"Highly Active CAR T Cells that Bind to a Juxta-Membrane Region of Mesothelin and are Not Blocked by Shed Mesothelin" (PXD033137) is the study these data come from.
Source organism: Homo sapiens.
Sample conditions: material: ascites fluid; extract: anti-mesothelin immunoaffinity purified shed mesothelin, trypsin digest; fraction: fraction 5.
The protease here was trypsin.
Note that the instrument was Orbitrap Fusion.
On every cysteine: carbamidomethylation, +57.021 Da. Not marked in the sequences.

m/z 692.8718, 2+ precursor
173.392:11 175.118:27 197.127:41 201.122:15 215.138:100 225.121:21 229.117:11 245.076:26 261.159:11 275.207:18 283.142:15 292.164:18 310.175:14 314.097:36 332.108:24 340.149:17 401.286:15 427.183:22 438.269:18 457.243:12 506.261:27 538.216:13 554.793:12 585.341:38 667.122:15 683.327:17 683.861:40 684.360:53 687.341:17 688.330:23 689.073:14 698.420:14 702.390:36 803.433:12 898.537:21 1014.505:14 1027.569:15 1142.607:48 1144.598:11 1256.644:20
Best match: EIDESLIFYKK
Match confidence: 99%
PTMs: none | Cleavages seen: 7 of 10 | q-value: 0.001 | Protein match: Mesothelin (MSLN, Q13421) | Residues: 310-320 | Species: Homo sapiens | Residues the ladder does not order: E1-I2, S5-L6
Matched peaks: SL internal (201.122), a2 (215.138), b2-H2O (225.121), ID internal (229.117), DE internal (245.076), IF internal (261.159), y2 (275.207), YK internal (292.164), DES-H2O internal (314.097), DES internal (332.108), b3-H2O (340.149), y3 (438.269), y4 (585.341), parent-H2O²⁺ (683.861), parent-NH3²⁺ (684.360), y5 (698.420), y7 (898.537), y8 (1027.569), y9 (1142.607)